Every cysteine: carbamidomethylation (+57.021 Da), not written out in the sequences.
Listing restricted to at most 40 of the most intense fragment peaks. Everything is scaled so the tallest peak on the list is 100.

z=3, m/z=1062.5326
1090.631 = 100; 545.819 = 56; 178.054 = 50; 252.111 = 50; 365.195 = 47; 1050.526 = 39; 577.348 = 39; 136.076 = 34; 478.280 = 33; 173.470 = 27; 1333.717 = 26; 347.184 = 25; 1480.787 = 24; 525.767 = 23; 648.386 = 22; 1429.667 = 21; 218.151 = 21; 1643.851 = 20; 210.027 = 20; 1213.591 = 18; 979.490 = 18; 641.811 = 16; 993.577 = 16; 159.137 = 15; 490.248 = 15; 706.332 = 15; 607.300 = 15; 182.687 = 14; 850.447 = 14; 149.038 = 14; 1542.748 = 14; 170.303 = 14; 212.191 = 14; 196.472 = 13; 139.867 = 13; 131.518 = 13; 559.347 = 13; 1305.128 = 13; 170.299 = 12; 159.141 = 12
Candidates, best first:
#1 HNIIVASDEAYSEIYFNEPPHSILEVAK, probability 99%
Modifications: none
Formula: C145H217N35O46
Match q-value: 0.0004
Measured neutral mass: 3184.576 Da
Stretches of unproven order: H1-N2, S7-D8, S12-E13, N17-E18, P20-I23, L24-V26, A27-K28
Annotation:
1090.631 = 100 y10; 545.819 = 56 y10²⁺; 178.054 = 50 unassigned; 252.111 = 50 b2; 365.195 = 47 b3; 1050.526 = 39 b10; 577.348 = 39 b5; 136.076 = 34 Y immonium; 478.280 = 33 b4; 173.470 = 27 unassigned; 1333.717 = 26 y12; 347.184 = 25 b3-H2O; 1480.787 = 24 y13; 525.767 = 23 b10²⁺; 648.386 = 22 b6; 1429.667 = 21 b13; 218.151 = 21 y2; 1643.851 = 20 y14; 210.027 = 20 unassigned; 1213.591 = 18 b11; 979.490 = 18 b9; 641.811 = 16 b12-H2O²⁺; 993.577 = 16 y9; 159.137 = 15 unassigned; 490.248 = 15 b9²⁺; 706.332 = 15 b13-H2O²⁺; 607.300 = 15 b11²⁺; 182.687 = 14 unassigned; 850.447 = 14 b8; 149.038 = 14 unassigned; 1542.748 = 14 b14; 170.303 = 14 unassigned; 212.191 = 14 unassigned; 196.472 = 13 unassigned; 139.867 = 13 unassigned; 131.518 = 13 unassigned; 559.347 = 13 y5; 1305.128 = 13 y23²⁺; 170.299 = 12 unassigned; 159.141 = 12 unassigned

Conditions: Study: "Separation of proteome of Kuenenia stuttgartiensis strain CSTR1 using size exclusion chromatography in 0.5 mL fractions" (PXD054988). Organism of origin: Candidatus Kuenenia stuttgartensis. Recorded for this sample: run type: fraction series; strain: CSTR1; material: cell extract; extract: size exclusion fraction F18 (0.5 mL); fraction: F18. The protein sample was treated with trypsin for digestion. The peptide ions were fragmented by HCD; the mass spectrometer was Orbitrap Fusion.